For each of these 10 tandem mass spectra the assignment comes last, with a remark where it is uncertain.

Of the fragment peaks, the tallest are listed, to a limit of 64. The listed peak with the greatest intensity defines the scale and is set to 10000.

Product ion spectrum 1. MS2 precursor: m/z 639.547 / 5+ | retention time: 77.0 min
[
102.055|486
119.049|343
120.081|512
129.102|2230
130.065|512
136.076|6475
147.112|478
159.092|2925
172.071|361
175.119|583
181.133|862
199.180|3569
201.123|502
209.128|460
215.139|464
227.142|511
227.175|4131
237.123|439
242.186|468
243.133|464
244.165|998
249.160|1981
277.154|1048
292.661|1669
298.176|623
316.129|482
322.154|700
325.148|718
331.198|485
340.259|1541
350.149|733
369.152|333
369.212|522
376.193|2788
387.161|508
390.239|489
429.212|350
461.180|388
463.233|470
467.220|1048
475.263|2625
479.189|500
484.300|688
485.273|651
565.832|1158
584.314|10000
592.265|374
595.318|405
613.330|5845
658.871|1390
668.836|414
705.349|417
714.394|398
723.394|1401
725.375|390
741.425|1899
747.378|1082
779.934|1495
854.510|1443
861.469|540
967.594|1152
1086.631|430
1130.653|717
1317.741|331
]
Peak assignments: nothing assigned
Peptide: not identified
Observed mass: 3192.699 Da

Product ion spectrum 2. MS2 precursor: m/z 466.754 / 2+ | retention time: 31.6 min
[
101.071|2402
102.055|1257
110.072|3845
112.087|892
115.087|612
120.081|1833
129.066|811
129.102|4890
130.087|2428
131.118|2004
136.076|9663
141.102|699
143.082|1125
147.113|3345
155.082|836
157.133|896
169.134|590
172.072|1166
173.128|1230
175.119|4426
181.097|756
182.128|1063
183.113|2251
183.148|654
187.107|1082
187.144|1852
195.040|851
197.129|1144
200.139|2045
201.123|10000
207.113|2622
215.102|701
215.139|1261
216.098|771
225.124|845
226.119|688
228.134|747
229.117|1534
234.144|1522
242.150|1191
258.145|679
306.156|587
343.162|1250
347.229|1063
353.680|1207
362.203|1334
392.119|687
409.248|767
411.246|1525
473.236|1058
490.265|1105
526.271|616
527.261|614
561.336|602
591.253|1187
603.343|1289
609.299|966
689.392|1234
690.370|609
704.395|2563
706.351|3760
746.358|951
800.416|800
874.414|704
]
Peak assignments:
147.113: y1
362.203: y3
490.265: y4
603.343: y5
704.395: y6
409.248: y7^2
229.117: b2
129.102: y1-H2O
130.087: y1-NH3
258.145: y2-NH3
473.236: y4-NH3
201.123: a2
101.071: Q immonium
Peptide: DLTLQSQK [secure]
PTMs: none
Observed mass: 931.493 Da
Residues whose order the peaks leave open: S6-Q7

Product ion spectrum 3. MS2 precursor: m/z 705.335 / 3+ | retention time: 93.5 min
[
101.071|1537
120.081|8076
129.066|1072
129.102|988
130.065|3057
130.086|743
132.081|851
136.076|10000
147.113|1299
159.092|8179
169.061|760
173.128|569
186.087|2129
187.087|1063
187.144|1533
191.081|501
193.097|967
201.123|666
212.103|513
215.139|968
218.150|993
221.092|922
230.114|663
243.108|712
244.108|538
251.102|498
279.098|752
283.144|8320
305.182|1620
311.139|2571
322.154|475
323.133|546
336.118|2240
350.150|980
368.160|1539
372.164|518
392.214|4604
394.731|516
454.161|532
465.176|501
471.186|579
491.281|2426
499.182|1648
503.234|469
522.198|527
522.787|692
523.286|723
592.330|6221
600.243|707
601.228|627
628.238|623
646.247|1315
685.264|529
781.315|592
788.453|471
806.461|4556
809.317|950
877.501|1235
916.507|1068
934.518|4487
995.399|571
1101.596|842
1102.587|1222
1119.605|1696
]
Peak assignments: nothing assigned
Peptide: no reliable match
Observed mass: 2112.983 Da

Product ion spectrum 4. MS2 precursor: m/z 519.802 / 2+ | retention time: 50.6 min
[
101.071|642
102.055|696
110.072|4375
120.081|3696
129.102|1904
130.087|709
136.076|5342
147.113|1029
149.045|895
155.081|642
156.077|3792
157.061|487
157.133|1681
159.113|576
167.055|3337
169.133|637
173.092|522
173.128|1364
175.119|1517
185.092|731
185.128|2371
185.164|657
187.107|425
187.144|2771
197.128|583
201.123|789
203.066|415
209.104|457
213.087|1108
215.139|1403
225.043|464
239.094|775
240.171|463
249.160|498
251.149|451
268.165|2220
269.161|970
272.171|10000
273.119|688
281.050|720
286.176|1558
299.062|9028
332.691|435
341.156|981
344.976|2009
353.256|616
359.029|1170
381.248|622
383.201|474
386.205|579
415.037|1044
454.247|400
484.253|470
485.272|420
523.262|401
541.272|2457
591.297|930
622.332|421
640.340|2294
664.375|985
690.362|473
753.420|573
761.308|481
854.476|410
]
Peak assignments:
175.119: y1
272.171: y2
640.340: y6
753.420: y7
187.107: b2
286.176: b3
622.332: y6-H2O
268.165: b3-H2O
381.248: b4-H2O
159.113: a2
Peptide: VSVISSPPPR [favoured]
Observed mass: 1037.589 Da

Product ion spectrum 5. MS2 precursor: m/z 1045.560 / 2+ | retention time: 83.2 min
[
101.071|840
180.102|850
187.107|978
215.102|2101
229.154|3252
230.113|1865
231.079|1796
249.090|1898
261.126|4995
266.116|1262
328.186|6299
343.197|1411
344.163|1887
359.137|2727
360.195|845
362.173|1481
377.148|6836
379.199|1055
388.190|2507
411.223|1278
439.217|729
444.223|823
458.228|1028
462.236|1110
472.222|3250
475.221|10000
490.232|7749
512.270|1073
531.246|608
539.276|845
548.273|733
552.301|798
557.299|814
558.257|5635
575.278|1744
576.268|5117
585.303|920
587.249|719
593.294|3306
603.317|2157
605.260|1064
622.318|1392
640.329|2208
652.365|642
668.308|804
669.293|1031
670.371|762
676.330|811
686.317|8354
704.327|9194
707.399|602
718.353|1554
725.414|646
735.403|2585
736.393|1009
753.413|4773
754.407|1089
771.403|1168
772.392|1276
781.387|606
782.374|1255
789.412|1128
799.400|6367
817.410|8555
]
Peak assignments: nothing assigned
Peptide: no reliable match
Observed mass: 2089.105 Da

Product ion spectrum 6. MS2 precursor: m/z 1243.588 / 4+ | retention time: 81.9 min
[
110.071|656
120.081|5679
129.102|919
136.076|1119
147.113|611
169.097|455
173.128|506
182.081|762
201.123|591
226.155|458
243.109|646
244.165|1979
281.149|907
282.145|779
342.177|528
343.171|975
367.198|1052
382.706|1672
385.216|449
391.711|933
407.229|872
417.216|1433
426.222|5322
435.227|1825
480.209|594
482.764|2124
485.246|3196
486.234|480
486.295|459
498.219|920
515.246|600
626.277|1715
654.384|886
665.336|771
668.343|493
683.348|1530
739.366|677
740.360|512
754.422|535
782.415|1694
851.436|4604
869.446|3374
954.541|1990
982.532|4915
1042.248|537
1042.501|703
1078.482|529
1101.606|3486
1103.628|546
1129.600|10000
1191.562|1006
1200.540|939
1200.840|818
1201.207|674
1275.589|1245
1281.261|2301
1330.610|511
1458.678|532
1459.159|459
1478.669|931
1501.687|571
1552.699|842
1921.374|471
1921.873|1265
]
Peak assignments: nothing assigned
Peptide: unassigned
Observed mass: 4970.323 Da

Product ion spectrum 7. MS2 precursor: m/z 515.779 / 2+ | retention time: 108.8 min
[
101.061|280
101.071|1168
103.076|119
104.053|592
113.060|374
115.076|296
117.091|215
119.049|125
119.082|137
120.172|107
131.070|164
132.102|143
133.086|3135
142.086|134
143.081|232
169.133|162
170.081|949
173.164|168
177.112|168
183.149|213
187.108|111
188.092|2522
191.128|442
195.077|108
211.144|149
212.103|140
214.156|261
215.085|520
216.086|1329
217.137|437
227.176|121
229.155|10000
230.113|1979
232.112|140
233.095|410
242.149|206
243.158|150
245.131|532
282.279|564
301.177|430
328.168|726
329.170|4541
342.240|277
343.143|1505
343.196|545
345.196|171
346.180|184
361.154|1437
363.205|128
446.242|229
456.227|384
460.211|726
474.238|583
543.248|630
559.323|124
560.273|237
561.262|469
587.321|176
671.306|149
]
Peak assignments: nothing assigned
Peptide: no reliable match
Observed mass: 1029.543 Da

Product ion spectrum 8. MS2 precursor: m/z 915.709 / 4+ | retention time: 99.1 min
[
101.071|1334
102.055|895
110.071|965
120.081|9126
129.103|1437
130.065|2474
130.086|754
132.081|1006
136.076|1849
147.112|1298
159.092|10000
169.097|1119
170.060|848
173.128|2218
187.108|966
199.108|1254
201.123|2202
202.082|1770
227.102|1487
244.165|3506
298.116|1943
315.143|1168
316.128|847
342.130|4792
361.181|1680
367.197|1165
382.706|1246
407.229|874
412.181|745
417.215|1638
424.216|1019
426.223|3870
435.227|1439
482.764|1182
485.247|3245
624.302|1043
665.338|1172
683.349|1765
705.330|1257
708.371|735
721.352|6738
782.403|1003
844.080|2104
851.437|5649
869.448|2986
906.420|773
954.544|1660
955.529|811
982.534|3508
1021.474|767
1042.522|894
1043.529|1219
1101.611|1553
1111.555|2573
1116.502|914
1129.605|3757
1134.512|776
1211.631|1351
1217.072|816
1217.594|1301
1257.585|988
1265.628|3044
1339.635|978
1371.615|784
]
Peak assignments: nothing assigned
Peptide: none found
Observed mass: 3658.807 Da

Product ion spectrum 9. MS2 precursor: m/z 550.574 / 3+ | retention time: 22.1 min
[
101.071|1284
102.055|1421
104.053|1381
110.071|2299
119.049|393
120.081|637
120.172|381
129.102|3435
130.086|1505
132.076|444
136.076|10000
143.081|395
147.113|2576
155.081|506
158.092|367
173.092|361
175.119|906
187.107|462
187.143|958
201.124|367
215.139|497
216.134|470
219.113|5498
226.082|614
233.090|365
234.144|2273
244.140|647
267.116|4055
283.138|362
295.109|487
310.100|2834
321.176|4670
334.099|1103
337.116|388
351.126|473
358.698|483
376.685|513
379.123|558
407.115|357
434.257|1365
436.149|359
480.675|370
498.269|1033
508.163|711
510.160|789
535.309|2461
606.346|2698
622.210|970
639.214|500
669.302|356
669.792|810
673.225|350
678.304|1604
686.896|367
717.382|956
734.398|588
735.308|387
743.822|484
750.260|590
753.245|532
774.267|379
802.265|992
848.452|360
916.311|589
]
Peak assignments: nothing assigned
Peptide: not identified
Observed mass: 1648.700 Da

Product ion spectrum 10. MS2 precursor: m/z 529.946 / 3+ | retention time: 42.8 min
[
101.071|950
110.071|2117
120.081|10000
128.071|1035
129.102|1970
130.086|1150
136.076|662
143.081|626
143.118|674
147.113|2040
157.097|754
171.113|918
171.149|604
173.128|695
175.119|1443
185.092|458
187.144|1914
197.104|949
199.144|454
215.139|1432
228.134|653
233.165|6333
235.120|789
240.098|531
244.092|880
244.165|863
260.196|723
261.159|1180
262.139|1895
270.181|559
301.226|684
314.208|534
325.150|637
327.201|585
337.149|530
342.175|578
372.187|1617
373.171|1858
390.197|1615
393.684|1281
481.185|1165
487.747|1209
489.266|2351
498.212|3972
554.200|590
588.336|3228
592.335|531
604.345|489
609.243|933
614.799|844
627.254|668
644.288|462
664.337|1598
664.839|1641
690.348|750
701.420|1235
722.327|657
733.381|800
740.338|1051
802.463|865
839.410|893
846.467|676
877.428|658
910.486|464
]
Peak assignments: nothing assigned
Peptide: none found
Observed mass: 1586.816 Da

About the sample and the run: Sampled organism(s): Drosophila melanogaster. Proteins were proteolysed with trypsin. The peptide ions were fragmented by HCD; the mass spectrometer was Q Exactive.